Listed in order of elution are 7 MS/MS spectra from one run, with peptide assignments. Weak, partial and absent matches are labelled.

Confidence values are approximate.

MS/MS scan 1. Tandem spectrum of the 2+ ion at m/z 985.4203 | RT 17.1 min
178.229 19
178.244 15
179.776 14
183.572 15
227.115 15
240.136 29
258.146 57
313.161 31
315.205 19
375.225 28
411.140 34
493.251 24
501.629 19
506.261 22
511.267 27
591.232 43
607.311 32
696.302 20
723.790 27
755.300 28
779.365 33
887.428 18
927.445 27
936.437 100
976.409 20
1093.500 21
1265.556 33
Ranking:
* SRS[Phospho]PTPQNQDGDTMVEK | good
Share of listed intensity explained: 68%; Organism: Mus musculus; Measured neutral mass: 1968.826 Da
Marked peaks: y3 at 375.225 | y4 at 506.261 | y5 at 607.311 | y7 at 779.365 | b3 at 411.140 | y2-H2O at 258.146 | b2-NH3 at 227.115 | b3-H3PO4 at 313.161 | b5-H3PO4 at 511.267 | b5-H2O at 591.232 | b10-H3PO4 at 1093.500 | b12-H3PO4 at 1265.556 | b13-H2O++ at 723.790 | prec-H3PO4++ at 936.437 | prec-H2O++ at 976.409

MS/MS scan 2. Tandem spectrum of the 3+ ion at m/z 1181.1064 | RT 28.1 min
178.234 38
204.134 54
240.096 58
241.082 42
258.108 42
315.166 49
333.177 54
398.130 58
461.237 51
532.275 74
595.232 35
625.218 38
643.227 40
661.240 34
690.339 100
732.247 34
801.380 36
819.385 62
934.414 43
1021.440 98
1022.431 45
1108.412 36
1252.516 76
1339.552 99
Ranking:
* EGGGDSSASS[Phospho]PTEEEQEQGEMSAC[Carbamidomethyl]SDEGTAQEGK | fair
* EGGGDSSASSPT[Phospho]EEEQEQGEMSAC[Carbamidomethyl]SDEGTAQEGK | speculative
* EGGGDSSAS[Phospho]SPTEEEQEQGEMSAC[Carbamidomethyl]SDEGTAQEGK | speculative
Organism: Mus musculus; Measured neutral mass: 3540.297 Da
Marked peaks (first sequence): y2 at 204.134 | y3 at 333.177 | y4 at 461.237 | y5 at 532.275 | y7 at 690.339 | y8 at 819.385 | y9 at 934.414 | y10 at 1021.440 | y12 at 1252.516 | y13 at 1339.552 | b8 at 661.240 | y3-H2O at 315.166 | y8-H2O at 801.380 | b5-H2O at 398.130 | b8-H2O at 643.227 | int. EQ-H2O at 240.096 | int. EQ at 258.108

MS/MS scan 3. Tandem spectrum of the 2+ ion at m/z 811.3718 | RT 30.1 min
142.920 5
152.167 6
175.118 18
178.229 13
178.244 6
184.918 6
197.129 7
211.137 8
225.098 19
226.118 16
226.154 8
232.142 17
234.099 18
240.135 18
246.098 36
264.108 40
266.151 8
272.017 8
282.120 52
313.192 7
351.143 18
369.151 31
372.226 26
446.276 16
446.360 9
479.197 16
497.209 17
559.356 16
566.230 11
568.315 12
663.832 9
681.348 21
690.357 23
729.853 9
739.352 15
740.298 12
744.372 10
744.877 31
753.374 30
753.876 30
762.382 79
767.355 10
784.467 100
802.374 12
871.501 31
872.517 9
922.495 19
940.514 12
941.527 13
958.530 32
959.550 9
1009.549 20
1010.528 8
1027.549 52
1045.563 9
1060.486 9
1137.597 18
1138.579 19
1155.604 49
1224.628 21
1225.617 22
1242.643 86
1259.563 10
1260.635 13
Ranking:
* GSHSQS[Phospho]SSPGALTLGR | good
* GSHSQSS[Phospho]SPGALTLGR | speculative
Share of listed intensity explained: 59%; Organism: Mus musculus; Measured neutral mass: 1620.729 Da
Marked peaks (first sequence): y1 at 175.118 | y2 at 232.142 | y4 at 446.276 | y5 at 559.356 | y8 at 784.467 | y9 at 871.501 | y10 at 958.530 | y14++ at 739.352 | b3 at 282.120 | b4 at 369.151 | b5 at 497.209 | y10-H2O at 940.514 | y11-H3PO4 at 1027.549 | y12-H3PO4 at 1155.604 | y13-H3PO4 at 1242.643 | y14-H3PO4++ at 690.357 | b3-H2O at 264.108 | b4-H2O at 351.143 | b5-H2O at 479.197 | b6-H3PO4 at 566.230 | b8-H3PO4 at 740.298 | prec-H3PO4++ at 762.382 | prec-H2O++ at 802.374 | int. SH at 225.098 | int. PGA at 226.118

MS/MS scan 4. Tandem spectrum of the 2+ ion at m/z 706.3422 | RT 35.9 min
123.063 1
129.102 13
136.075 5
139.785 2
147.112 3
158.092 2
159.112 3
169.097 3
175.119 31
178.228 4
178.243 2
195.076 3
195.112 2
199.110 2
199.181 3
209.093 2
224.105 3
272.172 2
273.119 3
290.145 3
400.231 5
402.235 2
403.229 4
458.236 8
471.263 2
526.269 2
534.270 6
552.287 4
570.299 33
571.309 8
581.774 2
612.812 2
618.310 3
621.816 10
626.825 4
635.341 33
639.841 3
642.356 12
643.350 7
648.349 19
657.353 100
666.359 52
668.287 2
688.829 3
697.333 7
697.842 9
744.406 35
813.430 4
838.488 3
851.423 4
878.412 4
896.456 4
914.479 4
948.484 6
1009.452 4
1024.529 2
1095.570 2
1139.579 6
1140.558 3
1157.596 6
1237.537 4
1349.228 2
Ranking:
* VSGRTS[Phospho]PLMLDR | firm
Share of listed intensity explained: 49%; Organism: Mus musculus; Measured neutral mass: 1410.670 Da
Marked peaks: y1 at 175.119 | y2 at 290.145 | y3 at 403.229 | y4 at 534.270 | y6 at 744.406 | b4 at 400.231 | b8 at 878.412 | b9 at 1009.452 | y1-NH3 at 158.092 | y2-NH3 at 273.119 | y7-H3PO4 at 813.430 | y8-H3PO4 at 914.479 | b2-H2O at 169.097 | b6-H3PO4 at 570.299 | b11-H3PO4 at 1139.579 | a2 at 159.112 | prec-H3PO4++ at 657.353 | prec-H2O++ at 697.333

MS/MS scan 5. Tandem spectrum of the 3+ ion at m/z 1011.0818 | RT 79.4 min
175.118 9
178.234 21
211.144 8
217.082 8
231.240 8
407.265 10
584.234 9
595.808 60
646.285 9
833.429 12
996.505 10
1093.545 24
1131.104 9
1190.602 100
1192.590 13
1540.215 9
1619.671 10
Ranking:
* AGAS[Phospho]EGEDEDDAADEDALPPYSELELSR | tentative
Measured neutral mass: 3030.224 Da
Marked peaks: y1 at 175.118 | y7 at 833.429 | y8 at 996.505 | y9 at 1093.545 | y10 at 1190.602 | y10++ at 595.808 | b7-H3PO4 at 584.234 | int. LP at 211.144 | int. SE at 217.082

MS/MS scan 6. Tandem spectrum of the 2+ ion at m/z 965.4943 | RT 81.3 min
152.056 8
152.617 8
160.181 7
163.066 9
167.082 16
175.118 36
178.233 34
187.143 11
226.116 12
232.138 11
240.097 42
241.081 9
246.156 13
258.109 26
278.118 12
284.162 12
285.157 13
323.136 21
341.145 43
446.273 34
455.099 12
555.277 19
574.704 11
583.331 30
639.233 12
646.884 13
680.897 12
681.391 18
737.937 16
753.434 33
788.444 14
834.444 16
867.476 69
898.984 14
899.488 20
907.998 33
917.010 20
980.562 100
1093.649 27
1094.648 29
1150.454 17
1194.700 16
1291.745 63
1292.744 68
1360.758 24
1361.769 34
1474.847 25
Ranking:
* EQTLS[Phospho]PTIINGLHSIAR | firm
Share of listed intensity explained: 64%; Organism: Mus musculus; Measured neutral mass: 1928.974 Da
Marked peaks: y1 at 175.118 | y2 at 246.156 | y4 at 446.273 | y5 at 583.331 | y7 at 753.434 | y8 at 867.476 | y9 at 980.562 | y10 at 1093.649 | y11 at 1194.700 | y12 at 1291.745 | b2 at 258.109 | b5 at 639.233 | y13-H3PO4 at 1360.758 | y13-H3PO4++ at 680.897 | b2-H2O at 240.097 | b2-NH3 at 241.081 | b3-H2O at 341.145 | int. ING at 285.157 | y10 13C at 1094.648 | y12 13C at 1292.744 | y13-H3PO4 13C at 1361.769

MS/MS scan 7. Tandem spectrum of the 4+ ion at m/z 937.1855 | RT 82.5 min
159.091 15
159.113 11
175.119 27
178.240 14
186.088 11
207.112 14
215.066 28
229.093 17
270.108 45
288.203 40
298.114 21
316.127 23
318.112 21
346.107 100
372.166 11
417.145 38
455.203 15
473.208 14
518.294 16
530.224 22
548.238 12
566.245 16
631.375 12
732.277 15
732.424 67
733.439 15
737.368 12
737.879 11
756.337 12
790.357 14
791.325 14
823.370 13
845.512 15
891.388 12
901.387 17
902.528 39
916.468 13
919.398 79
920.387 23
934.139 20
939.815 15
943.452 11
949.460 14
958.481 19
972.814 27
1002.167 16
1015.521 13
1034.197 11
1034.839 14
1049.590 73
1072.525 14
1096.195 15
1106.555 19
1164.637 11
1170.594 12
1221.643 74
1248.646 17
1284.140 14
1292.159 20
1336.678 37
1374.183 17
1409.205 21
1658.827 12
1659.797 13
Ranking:
* [Acetyl]-GDMANNSVAYSGVKNS[Phospho]LKEANHDGDFGITLTELR | firm
Share of listed intensity explained: 58%; Organism: Mus musculus; Measured neutral mass: 3744.713 Da
Marked peaks: y1 at 175.119 | y2 at 288.203 | y4 at 518.294 | y5 at 631.375 | y6 at 732.424 | y7 at 845.512 | y8 at 902.528 | y9 at 1049.590 | y10 at 1164.637 | y11 at 1221.643 | y12 at 1336.678 | y13++ at 737.368 | y15 at 1658.827 | y17++ at 958.481 | y29+++ at 1072.525 | b2 at 215.066 | b3 at 346.107 | b4 at 417.145 | y17-H2O++ at 949.460 | y20-H3PO4++ at 1106.555 | y21-H3PO4++ at 1170.594 | y23-H3PO4++ at 1248.646 | y24-H3PO4++ at 1292.159 | y26-H3PO4++ at 1409.205 | a3 at 318.112 | int. AN at 186.088 | int. NN at 229.093 | int. NNS-H2O at 298.114 | int. NNS at 316.127

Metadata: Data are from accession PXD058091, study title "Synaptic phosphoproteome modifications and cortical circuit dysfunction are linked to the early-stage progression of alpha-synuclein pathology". The sample is from Mus musculus. Conditions of this sample: strain: C57; material: sensorimotor cortex homogenate; treatment: alpha-synuclein preformed fibrils; time: 3 months post-injection; extract: phosphopeptide enrichment (PolyMAC). The protease here was trypsin. Precursors were fragmented using HCD; instrument: Orbitrap Fusion Lumos.